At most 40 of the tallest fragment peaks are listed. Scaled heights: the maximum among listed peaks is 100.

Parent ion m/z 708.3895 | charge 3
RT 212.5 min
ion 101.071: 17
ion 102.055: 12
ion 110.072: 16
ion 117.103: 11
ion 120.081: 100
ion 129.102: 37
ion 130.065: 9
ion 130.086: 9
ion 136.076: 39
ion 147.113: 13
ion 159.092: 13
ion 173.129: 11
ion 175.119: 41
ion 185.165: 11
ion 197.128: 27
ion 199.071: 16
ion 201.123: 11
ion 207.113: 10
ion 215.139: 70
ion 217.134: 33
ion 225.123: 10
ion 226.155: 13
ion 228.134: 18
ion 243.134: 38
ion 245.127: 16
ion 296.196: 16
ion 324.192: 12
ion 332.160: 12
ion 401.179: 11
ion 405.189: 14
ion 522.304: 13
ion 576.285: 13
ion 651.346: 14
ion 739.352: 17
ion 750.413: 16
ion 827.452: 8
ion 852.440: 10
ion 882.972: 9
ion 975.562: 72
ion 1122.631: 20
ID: ELVQPFSSLFPKVEYIAR (confidence 0.99)
Elemental formula: C101H155N23O27 | Monoisotopic mass: 2122.1463 Da | Mass error: +0.2 ppm | Intensity explained: 71% | Cleavages seen: 9 of 17 | Protein's organism: Homo sapiens | Measured neutral mass: 2122.147 Da
Peak assignments: Q immonium 101.071 | a1 102.055 | F immonium 120.081 | Y immonium 136.076 | SL-CO internal 173.129 | y1 175.119 | SL internal 201.123 | a2 215.139 | PF-CO internal 217.134 | b2-H2O 225.123 | PK internal 226.155 | VQ internal 228.134 | b2 243.134 | PF internal 245.127 | b3-H2O 324.192 | PFS internal 332.160 | y4 522.304 | y5 651.346 | y6 750.413 | y14²⁺ 827.452 | b15²⁺ 882.972 | y8 975.562 | y9 1122.631

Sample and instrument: The biological material was derived from Homo sapiens. Experimental condition: strain: HUVEC (primary human umbilical vein endothelial cells); material: endothelial cells; treatment: interleukin 1-beta; extract: cytoplasmic fraction; method: Q Exactive, data-dependent acquisition, label-free. Proteins were digested with trypsin. Fragmentation type: HCD.